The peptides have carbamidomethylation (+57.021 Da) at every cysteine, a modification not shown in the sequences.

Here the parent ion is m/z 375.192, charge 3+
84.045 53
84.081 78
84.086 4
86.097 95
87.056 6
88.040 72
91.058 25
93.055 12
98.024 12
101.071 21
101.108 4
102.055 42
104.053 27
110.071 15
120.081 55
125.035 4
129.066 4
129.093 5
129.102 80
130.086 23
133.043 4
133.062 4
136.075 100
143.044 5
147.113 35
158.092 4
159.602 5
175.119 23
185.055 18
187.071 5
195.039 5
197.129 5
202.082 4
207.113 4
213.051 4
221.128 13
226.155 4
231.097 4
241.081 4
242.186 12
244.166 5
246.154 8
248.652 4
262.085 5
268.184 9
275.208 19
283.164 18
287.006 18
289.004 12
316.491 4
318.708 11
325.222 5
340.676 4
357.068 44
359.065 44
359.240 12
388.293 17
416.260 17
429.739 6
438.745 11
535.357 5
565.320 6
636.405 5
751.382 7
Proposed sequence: DNEETFLKK (strong)
Modified residues: none
Elemental formula: C49H78N12O18
Calculated mass: 1122.5557 Da
Share of listed intensity explained: 52%
Bond coverage: 5 of 8
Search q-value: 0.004
Protein: Albumin (ALB, P02768)
Location: 153-161
Organism: Homo sapiens
Measured neutral mass: 1122.554 Da
Peptide ends: one end was not made by the enzyme
What each peak is:
86.097  immonium L/I
129.102  y1-H2O
84.081  immonium K-NH3
88.040  a1
120.081  immonium F
84.045  immonium E-H2O
102.055  immonium E
147.113  y1
130.086  y1-NH3
275.208  y2
388.293  y3
438.745  y7-H2O(2+)
318.708  y5(2+)
268.184  y4(2+)
87.056  immonium N
535.357  y4
636.405  y5
202.082  a2
213.051  b2-NH3
101.108  immonium K

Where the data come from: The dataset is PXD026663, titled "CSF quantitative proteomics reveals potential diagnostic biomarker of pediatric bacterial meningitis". The material is from Homo sapiens. Sample details: material: cerebrospinal fluid. Proteolysis: trypsin. Which instrument? Q Exactive. Multiply charged fragments may be listed at their singly charged m/z, since the data were charge-deconvoluted.